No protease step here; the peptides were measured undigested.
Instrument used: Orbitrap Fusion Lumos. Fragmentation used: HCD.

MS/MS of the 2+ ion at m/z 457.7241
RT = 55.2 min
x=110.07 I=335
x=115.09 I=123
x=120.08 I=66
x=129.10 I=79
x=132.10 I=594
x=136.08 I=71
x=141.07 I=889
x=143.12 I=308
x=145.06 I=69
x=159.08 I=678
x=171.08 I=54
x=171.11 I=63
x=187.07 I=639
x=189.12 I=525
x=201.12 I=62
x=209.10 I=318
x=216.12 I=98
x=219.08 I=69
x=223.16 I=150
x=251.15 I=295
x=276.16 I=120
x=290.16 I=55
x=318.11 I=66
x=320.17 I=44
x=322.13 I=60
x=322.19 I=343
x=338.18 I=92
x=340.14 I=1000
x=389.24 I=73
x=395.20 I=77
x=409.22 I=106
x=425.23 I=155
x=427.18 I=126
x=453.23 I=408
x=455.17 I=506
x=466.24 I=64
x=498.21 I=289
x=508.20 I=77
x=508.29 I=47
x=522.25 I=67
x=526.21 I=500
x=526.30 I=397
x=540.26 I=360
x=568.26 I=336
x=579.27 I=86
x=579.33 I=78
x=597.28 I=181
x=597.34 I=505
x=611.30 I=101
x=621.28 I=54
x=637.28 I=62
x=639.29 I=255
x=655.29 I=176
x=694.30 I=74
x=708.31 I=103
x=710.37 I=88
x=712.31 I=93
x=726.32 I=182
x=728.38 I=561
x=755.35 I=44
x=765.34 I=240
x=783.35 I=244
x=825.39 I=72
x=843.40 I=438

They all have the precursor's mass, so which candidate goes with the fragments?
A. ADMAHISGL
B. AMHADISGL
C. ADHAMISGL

Selected: A, ADMAHISGL. b and y ion matches: 14 for A, 10 for B and 11 for C.

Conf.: 99%
Fragment matches: 110.07 is immonium H, 132.10 is y1, 145.06 is internal SG, 159.08 is a2, 171.11 is y2-H2O, 187.07 is b2, 189.12 is y2, 201.12 is internal IS, 209.10 is internal AH, 223.16 is internal HI-CO, 251.15 is internal HI, 276.16 is y3, 318.11 is b3, 320.17 is internal HIS-H2O, 322.19 is internal AHI, 338.18 is internal HIS, 340.14 is internal MAH, 389.24 is y4, 395.20 is internal HISG, 409.22 is internal AHIS, 453.23 is internal MAHI, 455.17 is internal DMAH, 498.21 is a5, 508.20 is b5-H2O, 508.29 is y5-H2O, 526.21 is b5, 526.30 is y5, 579.33 is y6-H2O, 597.34 is y6, 611.30 is a6, 621.28 is b6-H2O, 639.29 is b6, 708.31 is b7-H2O, 710.37 is y7-H2O, 726.32 is b7, 728.38 is y7, 755.35 is a8, 765.34 is b8-H2O, 783.35 is b8, 825.39 is y8-H2O, 843.40 is y8